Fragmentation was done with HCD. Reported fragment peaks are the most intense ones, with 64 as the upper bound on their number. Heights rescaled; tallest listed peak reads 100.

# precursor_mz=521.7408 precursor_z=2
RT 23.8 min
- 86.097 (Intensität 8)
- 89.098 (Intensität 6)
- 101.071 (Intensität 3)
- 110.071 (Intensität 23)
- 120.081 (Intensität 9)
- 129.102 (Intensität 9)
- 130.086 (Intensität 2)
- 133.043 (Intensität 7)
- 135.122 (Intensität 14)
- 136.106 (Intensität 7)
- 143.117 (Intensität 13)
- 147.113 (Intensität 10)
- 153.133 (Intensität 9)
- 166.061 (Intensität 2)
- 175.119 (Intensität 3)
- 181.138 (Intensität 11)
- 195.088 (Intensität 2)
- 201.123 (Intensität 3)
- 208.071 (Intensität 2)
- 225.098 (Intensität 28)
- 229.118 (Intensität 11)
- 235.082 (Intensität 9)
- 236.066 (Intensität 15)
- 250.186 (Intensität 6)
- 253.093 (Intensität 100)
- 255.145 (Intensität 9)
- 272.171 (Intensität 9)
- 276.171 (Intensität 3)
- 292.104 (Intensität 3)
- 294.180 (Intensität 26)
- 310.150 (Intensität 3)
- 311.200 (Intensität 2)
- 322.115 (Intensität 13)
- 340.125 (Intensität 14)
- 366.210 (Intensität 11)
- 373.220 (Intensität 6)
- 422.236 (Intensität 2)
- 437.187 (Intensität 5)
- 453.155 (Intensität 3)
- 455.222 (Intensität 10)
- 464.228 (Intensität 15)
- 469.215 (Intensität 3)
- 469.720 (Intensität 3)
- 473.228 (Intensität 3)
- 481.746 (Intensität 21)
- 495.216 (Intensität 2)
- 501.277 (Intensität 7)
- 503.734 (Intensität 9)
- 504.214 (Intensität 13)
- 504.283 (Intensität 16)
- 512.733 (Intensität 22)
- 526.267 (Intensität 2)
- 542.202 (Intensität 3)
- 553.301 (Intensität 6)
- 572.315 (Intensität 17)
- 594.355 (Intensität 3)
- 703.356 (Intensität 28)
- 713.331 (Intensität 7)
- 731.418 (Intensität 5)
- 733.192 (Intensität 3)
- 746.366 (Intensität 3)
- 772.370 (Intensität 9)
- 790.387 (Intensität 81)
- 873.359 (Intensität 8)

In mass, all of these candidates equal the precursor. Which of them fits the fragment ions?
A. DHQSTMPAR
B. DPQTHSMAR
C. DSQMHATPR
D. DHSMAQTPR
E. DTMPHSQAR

Select D (DHSMAQTPR). b and y ions with a match: 4 for A, 2 for B, 4 for C, 11 for D and 2 for E.

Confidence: confident, 99%
Labelled peaks: imm. Q 101.071, imm. H 110.071, y1 175.119, a2 225.098, b2-18 235.082, b2 253.093, y2-17 255.145, y2 272.171, b3-18 322.115, b3 340.125, y3 373.220, b4-18 453.155, y8-18^2 455.222, y8^2 464.228, y4 501.277, p-18^2 512.733, b5 542.202, y5 572.315, y6 703.356, y7-18 772.370, y7 790.387